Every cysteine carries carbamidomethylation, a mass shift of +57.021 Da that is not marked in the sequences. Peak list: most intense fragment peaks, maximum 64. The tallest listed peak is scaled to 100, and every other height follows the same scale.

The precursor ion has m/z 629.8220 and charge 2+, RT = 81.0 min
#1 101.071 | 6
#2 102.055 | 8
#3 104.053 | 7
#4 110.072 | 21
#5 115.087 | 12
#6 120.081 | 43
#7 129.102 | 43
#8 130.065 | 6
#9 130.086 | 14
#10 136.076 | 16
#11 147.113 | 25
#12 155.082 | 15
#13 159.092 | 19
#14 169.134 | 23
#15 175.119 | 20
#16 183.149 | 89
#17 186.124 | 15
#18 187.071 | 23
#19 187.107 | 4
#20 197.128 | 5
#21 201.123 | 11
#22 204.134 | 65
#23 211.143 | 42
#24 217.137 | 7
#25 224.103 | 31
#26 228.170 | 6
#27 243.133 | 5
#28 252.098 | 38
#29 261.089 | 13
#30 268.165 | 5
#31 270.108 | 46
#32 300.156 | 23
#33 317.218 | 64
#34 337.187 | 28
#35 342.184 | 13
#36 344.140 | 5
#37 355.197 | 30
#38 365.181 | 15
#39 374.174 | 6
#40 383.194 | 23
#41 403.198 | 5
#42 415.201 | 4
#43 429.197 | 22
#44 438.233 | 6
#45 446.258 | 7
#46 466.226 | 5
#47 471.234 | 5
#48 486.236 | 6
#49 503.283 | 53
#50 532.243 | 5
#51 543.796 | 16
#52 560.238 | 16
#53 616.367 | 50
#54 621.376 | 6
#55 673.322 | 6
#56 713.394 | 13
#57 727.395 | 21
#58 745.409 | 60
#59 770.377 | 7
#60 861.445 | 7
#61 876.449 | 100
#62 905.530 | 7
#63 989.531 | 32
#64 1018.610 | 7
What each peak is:
147.113 → y1
204.134 → y2
317.218 → y3
446.258 → y4
503.283 → y5
616.367 → y6
745.409 → y7
876.449 → y8
989.531 → y9
543.796 → y10^2
270.108 → b3
383.194 → b4
129.102 → y1-H2O
130.086 → y1-NH3
186.124 → y2-H2O
187.107 → y2-NH3
727.395 → y7-H2O
252.098 → b3-H2O
365.181 → b4-H2O
355.197 → a4
155.082 → int. GP
183.149 → int. PL-CO
187.071 → int. GE
211.143 → int. PL
243.133 → int. EL
261.089 → int. ME
268.165 → int. GPL
300.156 → int. ELG
342.184 → int. PLM
374.174 → int. LME
429.197 → int. ELGE
102.055 → imm(E)
104.053 → imm(M)
Top hit: N[Deamidated]GPLMELGEIGK
Assignment confidence: very strong, 99%
Not ruled out: none close
Formula: C54H91N13O19S
Error: +1.6 ppm
Bond coverage: 10 of 11
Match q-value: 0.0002
Source protein: Uncharacterized protein (DPMN_117771, A0A9D4JPL9)
Location: 827-838
Taxon: Dreissena polymorpha
Residues the ladder does not order: N1-G2

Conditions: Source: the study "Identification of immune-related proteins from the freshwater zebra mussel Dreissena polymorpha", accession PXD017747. Organism: Dreissena polymorpha. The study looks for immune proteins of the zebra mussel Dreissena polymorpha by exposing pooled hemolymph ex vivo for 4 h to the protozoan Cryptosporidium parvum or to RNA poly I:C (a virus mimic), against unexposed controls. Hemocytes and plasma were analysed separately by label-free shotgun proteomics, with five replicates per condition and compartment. Hemolymph centrifuged into hemocytes (Tri-reagent extraction) and plasma (acetone precipitation); short SDS-PAGE migration, single band, trypsin digestion; nanoLC C18 90 min gradient, Q Exactive HF data-dependent Top20, spectral counting. The proteins were cleaved with trypsin. MS instrument: Q Exactive HF.